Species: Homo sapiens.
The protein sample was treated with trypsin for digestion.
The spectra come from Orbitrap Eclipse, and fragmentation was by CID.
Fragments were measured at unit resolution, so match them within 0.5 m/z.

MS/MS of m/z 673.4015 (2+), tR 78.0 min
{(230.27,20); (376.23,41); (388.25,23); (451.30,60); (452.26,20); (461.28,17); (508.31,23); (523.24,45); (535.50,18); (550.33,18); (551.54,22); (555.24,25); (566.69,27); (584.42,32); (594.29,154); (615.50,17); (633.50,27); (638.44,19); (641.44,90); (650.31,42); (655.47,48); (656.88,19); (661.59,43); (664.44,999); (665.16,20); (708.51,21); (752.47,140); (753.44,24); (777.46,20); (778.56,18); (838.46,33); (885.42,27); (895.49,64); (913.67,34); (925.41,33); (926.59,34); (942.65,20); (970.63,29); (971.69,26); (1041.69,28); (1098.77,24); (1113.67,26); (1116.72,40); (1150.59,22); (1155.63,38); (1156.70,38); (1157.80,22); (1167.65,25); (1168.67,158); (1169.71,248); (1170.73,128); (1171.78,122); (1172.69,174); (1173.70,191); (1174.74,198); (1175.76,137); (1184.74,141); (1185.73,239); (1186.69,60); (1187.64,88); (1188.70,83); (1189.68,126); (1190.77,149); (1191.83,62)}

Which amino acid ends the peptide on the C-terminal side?
That is lysine (K).

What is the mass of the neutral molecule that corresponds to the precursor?
Evaluating 2 × (m/z − 1.00728) gives 1344.788 Da.

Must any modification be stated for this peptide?
Yes. Present: a TMTpro tag on the N-terminus and a TMTpro tag on K7.

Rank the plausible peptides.
[+304.2071]-AFDLSGK[+304.2071]
Match probability: 95%

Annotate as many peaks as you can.
m/z 376.23: b1
m/z 451.30: y1
m/z 452.26: y1 13C
m/z 508.31: y2
m/z 523.24: b2
m/z 664.44: prec-H2O^2
m/z 708.51: y4
m/z 838.46: b5
m/z 895.49: b6
m/z 970.63: y6